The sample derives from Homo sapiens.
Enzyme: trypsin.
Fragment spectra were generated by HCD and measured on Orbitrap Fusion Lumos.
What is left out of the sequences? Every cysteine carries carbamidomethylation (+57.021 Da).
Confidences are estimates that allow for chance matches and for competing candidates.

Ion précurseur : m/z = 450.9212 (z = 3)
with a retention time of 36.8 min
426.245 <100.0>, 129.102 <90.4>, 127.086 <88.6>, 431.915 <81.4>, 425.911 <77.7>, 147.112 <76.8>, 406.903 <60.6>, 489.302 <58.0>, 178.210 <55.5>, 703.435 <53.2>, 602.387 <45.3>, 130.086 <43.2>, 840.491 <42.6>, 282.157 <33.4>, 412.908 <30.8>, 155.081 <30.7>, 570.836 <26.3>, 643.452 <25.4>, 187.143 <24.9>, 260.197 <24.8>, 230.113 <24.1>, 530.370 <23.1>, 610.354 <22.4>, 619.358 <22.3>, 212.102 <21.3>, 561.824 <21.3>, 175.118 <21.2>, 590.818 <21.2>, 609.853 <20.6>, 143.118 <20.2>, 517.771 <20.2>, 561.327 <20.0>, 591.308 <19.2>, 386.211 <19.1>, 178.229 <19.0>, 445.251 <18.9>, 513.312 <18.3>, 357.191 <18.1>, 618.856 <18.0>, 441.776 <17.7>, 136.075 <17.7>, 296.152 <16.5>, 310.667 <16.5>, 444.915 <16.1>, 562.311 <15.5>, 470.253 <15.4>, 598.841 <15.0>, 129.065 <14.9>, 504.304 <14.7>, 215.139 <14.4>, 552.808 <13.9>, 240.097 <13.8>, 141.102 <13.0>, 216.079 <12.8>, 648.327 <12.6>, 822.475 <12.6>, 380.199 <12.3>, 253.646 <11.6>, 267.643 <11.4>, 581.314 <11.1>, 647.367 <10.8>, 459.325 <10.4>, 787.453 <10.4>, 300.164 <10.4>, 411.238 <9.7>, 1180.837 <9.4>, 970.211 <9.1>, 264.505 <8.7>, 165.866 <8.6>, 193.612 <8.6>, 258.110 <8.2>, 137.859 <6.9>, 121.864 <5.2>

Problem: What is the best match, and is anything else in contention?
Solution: {"GPNK(gg)HTLTQIK": 0.99}

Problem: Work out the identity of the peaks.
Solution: 127.086 a2, 129.102 y1-H2O, 130.086 y1-NH3, 147.112 y1, 155.081 b2, 260.197 y2, 431.915 y10(3+), 444.915 parent-H2O(3+), 445.251 parent-H2O(3+)+i, 489.302 y4, 598.841 y9(2+), 602.387 y5, 647.367 y10(2+), 648.327 b5, 703.435 y6, 840.491 y7